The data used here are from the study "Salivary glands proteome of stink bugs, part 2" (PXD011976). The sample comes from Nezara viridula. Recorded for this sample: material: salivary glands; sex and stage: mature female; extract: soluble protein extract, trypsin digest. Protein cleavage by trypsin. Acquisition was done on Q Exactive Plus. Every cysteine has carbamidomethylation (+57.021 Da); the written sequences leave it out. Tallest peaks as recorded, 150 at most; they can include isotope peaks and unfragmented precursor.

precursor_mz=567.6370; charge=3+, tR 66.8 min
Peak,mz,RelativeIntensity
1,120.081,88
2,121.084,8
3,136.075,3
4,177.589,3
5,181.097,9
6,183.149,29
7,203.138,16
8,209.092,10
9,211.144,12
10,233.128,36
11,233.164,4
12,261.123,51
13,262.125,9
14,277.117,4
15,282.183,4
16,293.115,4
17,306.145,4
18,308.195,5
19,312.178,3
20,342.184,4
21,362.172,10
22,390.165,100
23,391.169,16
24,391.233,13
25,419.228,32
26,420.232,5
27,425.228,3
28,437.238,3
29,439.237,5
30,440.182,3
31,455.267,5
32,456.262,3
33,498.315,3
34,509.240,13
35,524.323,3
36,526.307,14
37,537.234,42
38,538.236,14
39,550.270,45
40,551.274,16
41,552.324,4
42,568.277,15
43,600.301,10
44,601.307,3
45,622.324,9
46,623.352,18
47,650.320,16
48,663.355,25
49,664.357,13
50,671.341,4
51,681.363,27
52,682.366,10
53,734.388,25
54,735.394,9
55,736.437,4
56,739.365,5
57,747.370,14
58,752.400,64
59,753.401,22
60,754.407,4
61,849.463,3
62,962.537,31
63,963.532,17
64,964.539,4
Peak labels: y2 (203.14), y6 (739.37), b4 (437.24), b6 (681.36), b7 (752.40), b9 (962.54), b2-H2O (209.09), b3-H2O (306.15), b4-H2O (419.23), b5-H2O (550.27), b6-H2O (663.36), b7-H2O (734.39), int(PI-CO) (183.15), int(PI) (211.14), int(PY-CO) (233.13), int(PY) (261.12), int(EF) (277.12), int(LAP) (282.18), int(YE) (293.12), int(PPI) (308.20), int(PIM) (342.18), int(PYE) (390.17), int(PPIM) (439.24), int(YEF) (440.18), int(PIML) (455.27), int(PIMLA) (526.31), int(PYEF) (537.23), int(PPIML) (552.32), int(PIPYE) (600.30), int(PYEFI) (650.32), int(PIPYEF) (747.37), imm F (120.08), imm Y (136.08), imm F 13C (121.08), int(PY) 13C (262.13), int(PYE) 13C (391.17), b4-H2O 13C (420.23), int(PYEF) 13C (538.24), b5-H2O 13C (551.27), int(PIPYE) 13C (601.31), b6-H2O 13C (664.36), b6 13C (682.37), b7-H2O 13C (735.39), b7 13C (753.40), b7 13C2 (754.41), b9 13C (963.53), b9 13C2 (964.54)
Interpretation: EPPIMLAPIPYEFIA
Reliability: 0.90
Modified residues: none
Calculated monoisotopic mass: 1699.8895 Da
Precursor error: -0.2 ppm
Matched intensity: 88%
Cleavages seen: 5 of 14
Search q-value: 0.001
Protein: Large ribosomal subunit protein eL21 (NEZAVI_LOCUS3645, A0A9P0H3L7)
Location: 145-159
Organism: Nezara viridula